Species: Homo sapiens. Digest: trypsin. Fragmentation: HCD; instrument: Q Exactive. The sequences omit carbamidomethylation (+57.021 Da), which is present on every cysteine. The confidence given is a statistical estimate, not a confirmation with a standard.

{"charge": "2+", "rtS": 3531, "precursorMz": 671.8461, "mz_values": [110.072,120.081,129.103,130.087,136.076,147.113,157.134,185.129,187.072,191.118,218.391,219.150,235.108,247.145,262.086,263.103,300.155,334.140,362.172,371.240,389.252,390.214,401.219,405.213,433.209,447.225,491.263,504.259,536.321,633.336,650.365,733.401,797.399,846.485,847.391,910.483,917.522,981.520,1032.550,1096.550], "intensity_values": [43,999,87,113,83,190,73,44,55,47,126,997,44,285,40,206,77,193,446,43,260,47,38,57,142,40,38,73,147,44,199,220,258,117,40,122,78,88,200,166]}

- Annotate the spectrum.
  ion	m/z
immonium F	120.081
a2	219.150
b3	362.172
b2	247.145
y2	389.252
y5	797.399
y5-CH4SO	733.401
internal FD	263.103
y8-CH4SO	1032.550
y4	650.365
internal FDA	334.140
y1	147.113
y8	1096.550
y3	536.321
b4	433.209
y6	910.483
y6-CH4SO	846.485
y1-NH3	130.087
y7	981.520
y1-H2O	129.103
y7-CH4SO	917.522
internal DAI	300.155
internal AI-CO	157.134
internal NFK(+114.04)	504.259
a4	405.213
internal DA	187.072
internal FK(+114.04)	390.214
y4-NH3	633.336
internal FD-CO	235.108
internal AI	185.129
y2-H2O	371.240
internal M(+15.99)N	262.086
internal FDAI	447.225
y7(2+)	491.263

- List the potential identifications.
  VFDAIM(+15.99)NFK(+114.04)K
Chance of being right: 0.99

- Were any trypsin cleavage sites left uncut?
  None were missed.